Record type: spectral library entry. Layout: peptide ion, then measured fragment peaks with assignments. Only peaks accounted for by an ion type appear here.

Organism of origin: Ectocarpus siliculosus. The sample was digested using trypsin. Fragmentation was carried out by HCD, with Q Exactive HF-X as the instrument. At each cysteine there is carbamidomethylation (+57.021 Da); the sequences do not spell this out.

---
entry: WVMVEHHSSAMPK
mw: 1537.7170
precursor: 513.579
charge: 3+
mzs: [110.072,129.103,130.086,147.113,159.092,226.155,244.166,258.163,286.154,447.717,620.306,627.293,757.369]
intensities: [410,880,241,671,772,218,1000,695,126,128,149,237,228]
annotation: ["immonium H","y1-H2O","y1-NH3","y1","immonium W","y2-H2O","y2","a2","b2","y8(2+)","y6","y11(2+)","y7"]
How sure: firm

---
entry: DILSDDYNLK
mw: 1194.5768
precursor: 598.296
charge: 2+
mzs: [84.081,86.097,129.103,130.086,136.076,147.113,201.124,229.118,260.197,278.115,318.094,342.203,357.213,374.240,393.141,431.174,481.158,537.304,652.331,767.354,836.383,854.388,949.462,950.455,967.472]
intensities: [41,293,32,12,25,36,1000,337,32,15,28,29,23,54,13,14,12,67,49,79,14,270,14,15,204]
annotation: ["immonium K-NH3","immonium L/I","y1-H2O","y1-NH3","immonium Y","y1","a2","b2","y2","internal YN","internal SDD","b3","y3-NH3","y3","internal DYN","internal LSDD","internal SDDY","y4","y5","y6","y7-H2O","y7","y8-H2O","y8-NH3","y8"]
How sure: firm

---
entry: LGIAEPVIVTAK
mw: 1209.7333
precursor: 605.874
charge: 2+
mzs: [84.045,84.081,86.097,102.056,129.102,130.087,143.118,147.113,171.113,201.124,284.193,319.199,418.268,727.469,856.515,927.549]
intensities: [168,126,1000,352,157,70,92,144,87,350,132,71,60,284,91,167]
annotation: ["immonium E-H2O","immonium K-NH3","immonium L/I","immonium E","y1-H2O","y1-NH3","a2","y1","b2","y2-NH3","b3","y3","y4","y7","y8","y9"]
How sure: firm

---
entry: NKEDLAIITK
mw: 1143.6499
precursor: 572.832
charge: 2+
mzs: [84.045,84.082,86.097,102.056,129.103,130.087,147.113,226.119,230.151,243.145,248.161,361.245,372.187,413.238,429.196,515.813,545.366,564.315,658.450,671.337,773.478,784.419,902.520]
intensities: [122,335,553,177,1000,208,476,283,70,151,432,234,123,84,102,137,94,229,72,84,220,124,423]
annotation: ["immonium E-H2O","immonium K-NH3","immonium L/I","immonium E","y1-H2O","y1-NH3","y1","b2-NH3","y2-H2O","b2","y2","y3","b3","internal DLAI","internal EDLA","y9(2+)","y5","prec-NH3(2+)","y6","b6","y7","b7","y8"]
How sure: firm